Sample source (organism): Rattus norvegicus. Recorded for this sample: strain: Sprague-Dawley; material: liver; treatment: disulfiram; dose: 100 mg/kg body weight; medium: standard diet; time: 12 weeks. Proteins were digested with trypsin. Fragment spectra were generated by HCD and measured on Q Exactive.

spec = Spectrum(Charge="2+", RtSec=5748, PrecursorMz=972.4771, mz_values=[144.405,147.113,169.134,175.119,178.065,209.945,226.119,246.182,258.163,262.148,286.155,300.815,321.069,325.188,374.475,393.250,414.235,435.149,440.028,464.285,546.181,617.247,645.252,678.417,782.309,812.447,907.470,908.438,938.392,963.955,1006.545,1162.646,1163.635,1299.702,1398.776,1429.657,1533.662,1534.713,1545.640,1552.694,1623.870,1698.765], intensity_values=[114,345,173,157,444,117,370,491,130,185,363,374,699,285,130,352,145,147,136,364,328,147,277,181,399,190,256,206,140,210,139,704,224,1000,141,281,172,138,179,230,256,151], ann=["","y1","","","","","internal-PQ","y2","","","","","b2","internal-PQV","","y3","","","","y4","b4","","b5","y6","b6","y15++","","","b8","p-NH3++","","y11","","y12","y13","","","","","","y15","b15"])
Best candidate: C(+57.02)C(+57.02)PQVHGVVNDTIAFVK (99%)
Modifications: carbamidomethylation on C1 and carbamidomethylation on C2 | Precursor mass error: +0.2 ppm | Bond coverage: 10 of 16 | Protein: Histidine ammonia-lyase (Hal, P21213) | Species: Rattus norvegicus | Neutral mass: 1942.940 Da | Residues the ladder does not order: P3-Q4, G7-V8, V9-D11, T12-I13